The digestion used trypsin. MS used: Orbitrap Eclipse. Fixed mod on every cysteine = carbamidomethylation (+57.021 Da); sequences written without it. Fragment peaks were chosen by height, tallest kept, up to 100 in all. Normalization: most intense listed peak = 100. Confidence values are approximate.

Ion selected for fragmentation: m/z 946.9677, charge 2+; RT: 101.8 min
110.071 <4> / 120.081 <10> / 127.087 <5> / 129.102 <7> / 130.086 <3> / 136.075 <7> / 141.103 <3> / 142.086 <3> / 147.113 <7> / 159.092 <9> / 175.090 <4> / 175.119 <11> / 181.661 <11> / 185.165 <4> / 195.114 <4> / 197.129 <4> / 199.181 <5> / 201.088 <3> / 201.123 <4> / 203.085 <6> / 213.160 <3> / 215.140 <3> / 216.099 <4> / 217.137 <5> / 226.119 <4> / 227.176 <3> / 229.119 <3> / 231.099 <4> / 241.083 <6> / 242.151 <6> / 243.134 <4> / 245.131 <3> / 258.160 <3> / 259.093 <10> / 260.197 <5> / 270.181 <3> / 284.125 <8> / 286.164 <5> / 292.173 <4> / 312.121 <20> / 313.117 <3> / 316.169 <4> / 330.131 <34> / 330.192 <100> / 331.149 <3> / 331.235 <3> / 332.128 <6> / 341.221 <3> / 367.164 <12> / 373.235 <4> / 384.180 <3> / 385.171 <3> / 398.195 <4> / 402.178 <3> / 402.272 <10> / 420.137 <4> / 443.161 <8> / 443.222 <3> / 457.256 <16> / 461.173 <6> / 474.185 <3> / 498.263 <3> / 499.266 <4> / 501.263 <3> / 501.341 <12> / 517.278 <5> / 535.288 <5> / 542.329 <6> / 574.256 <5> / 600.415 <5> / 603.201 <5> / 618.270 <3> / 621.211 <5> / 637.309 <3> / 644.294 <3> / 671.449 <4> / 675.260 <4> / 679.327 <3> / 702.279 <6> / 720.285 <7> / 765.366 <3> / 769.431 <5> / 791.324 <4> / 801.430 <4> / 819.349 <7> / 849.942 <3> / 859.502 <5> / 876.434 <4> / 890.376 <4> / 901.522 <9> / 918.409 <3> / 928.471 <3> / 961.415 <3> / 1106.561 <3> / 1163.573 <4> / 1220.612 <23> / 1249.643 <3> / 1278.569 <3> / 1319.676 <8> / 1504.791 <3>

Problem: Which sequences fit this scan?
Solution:
1) EEAMLVGGSCGMAVVAALK | 0.99

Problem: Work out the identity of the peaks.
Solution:
ion	m/z
y_1-H2O	129.102
y_1-NH3	130.086
y_1	147.113
a_2	231.099
b_2-H2O	241.083
VAA internal	242.151
b_2	259.093
y_2	260.197
LVG internal	270.181
b_3-H2O	312.121
AML internal	316.169
b_3	330.131
y_3	331.235
EAM internal	332.128
AVVA internal	341.221
y_4	402.272
CGMA internal	420.137
b_4-H2O	443.161
b_4	461.173
y_5	501.341
b_5	574.256
y_6	600.415
y_7	671.449
y_9	859.502
y_11	1106.561
y_12	1163.573
y_13	1220.612
y_14	1319.676

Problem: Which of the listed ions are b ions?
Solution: b2, b3, b4 and b5.